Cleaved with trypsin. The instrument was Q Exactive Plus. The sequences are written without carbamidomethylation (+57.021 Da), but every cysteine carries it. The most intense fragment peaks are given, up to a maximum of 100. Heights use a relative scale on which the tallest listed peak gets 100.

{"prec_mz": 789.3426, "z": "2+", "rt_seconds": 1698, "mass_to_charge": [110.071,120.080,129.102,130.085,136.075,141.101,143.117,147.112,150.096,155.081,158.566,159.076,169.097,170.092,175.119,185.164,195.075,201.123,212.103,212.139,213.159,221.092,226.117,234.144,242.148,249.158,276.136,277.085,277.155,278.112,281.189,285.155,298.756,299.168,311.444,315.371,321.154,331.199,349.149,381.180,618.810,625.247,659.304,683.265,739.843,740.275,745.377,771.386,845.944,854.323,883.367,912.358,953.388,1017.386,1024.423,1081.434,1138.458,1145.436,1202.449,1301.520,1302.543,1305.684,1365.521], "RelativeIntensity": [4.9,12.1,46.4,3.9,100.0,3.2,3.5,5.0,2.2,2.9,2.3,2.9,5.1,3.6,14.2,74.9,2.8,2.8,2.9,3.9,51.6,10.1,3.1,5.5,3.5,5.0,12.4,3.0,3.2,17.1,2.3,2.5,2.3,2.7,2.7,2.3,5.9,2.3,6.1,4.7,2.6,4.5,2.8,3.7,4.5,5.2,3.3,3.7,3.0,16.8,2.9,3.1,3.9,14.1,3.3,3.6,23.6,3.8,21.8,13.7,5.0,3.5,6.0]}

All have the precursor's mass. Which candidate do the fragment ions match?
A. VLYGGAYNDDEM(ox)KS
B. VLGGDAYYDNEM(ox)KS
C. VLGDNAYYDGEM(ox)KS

It's A: VLYGGAYNDDEM(ox)KS.

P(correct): 0.99
Explained peaks:
136.075	Imm-Y
185.164	a_2
213.159	b_2
1138.458	y_11-CH4SO
1202.449	y_11
278.112	int. YN
854.323	y_7
1017.386	y_8
1301.520	y_12-CH4SO
276.136	int. M(ox)K
221.092	int. YG
349.149	int. AYN
1365.521	y_12
234.144	y_2
740.275	y_6
249.158	int. LY-CO
381.180	y_3
625.247	y_5
953.388	y_8-CH4SO
1145.436	y_10
683.265	y_12++
1081.434	y_10-CH4SO
1024.423	y_9-CH4SO
277.155	int. LY
277.085	int. EM(ox)